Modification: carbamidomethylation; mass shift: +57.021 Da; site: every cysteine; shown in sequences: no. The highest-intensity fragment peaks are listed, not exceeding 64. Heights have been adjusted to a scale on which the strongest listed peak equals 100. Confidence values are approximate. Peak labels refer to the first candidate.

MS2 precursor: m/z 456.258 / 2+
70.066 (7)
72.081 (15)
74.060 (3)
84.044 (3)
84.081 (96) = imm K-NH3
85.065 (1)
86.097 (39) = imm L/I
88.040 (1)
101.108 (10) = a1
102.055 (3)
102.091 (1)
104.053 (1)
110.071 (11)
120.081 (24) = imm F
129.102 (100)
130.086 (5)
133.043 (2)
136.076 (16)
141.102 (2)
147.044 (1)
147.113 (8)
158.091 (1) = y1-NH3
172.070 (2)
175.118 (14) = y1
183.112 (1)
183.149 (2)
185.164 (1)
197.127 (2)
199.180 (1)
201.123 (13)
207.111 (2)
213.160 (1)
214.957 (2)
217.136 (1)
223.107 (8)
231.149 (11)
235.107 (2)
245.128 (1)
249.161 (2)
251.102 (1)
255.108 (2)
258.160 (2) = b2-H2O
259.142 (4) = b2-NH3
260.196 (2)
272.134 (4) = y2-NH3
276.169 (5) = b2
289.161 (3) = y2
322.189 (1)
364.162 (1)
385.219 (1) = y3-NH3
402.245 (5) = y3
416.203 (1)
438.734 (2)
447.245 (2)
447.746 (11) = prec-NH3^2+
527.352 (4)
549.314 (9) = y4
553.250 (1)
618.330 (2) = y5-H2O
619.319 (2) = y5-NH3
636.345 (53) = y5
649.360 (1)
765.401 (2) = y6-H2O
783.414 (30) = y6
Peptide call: KFSFLNR
Confidence: 0.99
Taxon: Nasonia vitripennis
Measured neutral mass: 910.501 Da
Stretches of unproven order: none

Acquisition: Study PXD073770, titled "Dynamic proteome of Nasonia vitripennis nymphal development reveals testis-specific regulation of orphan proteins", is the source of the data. The biological material was derived from Nasonia vitripennis. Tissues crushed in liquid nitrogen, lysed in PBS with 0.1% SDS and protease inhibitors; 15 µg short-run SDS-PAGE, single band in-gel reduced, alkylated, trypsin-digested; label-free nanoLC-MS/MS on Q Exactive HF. Enzyme: trypsin. The spectra were recorded on Q Exactive HF.